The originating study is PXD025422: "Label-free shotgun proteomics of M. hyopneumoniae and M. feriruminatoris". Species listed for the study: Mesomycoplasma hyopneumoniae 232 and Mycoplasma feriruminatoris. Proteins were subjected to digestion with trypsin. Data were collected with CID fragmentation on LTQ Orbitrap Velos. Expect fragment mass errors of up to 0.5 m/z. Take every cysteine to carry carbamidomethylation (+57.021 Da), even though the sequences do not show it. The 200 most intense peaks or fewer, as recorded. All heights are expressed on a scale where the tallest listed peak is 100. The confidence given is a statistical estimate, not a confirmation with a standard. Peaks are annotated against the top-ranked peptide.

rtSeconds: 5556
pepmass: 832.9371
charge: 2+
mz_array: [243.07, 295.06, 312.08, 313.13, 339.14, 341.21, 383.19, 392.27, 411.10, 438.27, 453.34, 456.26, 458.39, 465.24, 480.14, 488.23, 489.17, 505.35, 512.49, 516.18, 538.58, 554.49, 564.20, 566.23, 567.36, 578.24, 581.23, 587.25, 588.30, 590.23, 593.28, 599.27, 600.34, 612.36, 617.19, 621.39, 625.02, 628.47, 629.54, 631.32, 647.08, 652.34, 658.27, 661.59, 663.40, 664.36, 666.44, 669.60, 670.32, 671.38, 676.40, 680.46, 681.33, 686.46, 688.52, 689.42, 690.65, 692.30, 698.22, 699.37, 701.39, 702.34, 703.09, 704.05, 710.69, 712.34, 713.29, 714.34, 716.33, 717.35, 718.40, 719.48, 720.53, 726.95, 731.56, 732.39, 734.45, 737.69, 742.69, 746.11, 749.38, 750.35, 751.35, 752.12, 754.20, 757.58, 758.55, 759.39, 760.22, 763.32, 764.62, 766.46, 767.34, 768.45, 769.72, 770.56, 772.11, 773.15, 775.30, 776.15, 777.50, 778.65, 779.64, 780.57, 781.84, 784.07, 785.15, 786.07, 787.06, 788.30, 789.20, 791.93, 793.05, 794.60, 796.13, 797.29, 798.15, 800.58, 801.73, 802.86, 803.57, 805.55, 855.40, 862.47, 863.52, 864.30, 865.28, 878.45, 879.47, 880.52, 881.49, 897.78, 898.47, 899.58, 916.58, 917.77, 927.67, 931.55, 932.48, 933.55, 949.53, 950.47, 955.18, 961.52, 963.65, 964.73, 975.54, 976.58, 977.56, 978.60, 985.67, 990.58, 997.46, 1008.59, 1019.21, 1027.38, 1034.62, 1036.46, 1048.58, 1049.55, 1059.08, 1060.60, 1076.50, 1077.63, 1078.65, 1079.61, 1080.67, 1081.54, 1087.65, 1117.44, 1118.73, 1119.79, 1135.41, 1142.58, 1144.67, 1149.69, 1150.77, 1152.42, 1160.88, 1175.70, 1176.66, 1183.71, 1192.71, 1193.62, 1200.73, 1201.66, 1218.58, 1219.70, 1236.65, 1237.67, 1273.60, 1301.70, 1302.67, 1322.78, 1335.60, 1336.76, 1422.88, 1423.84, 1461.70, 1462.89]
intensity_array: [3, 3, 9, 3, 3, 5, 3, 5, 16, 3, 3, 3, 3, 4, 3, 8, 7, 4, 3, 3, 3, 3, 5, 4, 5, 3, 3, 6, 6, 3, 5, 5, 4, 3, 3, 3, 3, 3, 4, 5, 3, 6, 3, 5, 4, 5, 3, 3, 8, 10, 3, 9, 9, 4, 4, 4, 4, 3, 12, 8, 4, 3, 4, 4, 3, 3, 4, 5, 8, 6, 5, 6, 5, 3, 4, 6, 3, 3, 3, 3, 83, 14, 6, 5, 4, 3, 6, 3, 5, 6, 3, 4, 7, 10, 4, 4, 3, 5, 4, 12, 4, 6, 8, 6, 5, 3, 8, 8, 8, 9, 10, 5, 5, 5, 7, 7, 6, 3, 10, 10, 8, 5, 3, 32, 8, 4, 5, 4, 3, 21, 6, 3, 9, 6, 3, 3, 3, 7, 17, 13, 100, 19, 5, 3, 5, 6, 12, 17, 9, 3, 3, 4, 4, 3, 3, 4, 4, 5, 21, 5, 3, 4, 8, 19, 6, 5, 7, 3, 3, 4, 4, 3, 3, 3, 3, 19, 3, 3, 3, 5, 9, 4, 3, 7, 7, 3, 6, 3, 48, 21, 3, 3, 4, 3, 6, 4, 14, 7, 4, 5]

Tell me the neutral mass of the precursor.
1663.860 Da, from (m/z − 1.00728) × 2.

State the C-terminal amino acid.
That is lysine (K).

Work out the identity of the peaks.
392.27 y4, 505.35 y5 +L, 652.34 y6 +F, 749.38 y7 +P, 862.47 y8 +L, 949.53 y9 +S, 1048.58 y10 +V, 1149.69 y11 +T, 1236.65 y12 +S, 1422.88 y14 +SV, 776.15 y15 2+ +Q, 243.07 b2 +NQ, 617.19 b6, 716.33 b7 +V, 1273.60 b12, 1461.70 b14 +GM, 732.39 y7-NH3, 931.55 y9-H2O, 932.48 y9-NH3, 312.08 b3-H2O, 411.10 b4-H2O, 599.27 b6-H2O, 698.22 b7-H2O, 898.47 b9-H2O, 1142.58 b11-H2O, 488.23 a5 or y5-NH3, 750.35 y7 13C, 863.52 y8 13C, 899.58 b9-H2O 13C, 933.55 y9-NH3 13C, 950.47 y9 13C, 1049.55 y10 13C, 1150.77 y11 13C, 1237.67 y12 13C, 1423.84 y14 13C

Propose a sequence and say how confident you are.
NQSVSTVSLPFLGMGK
Probability correct: 99%

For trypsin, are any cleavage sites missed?
No.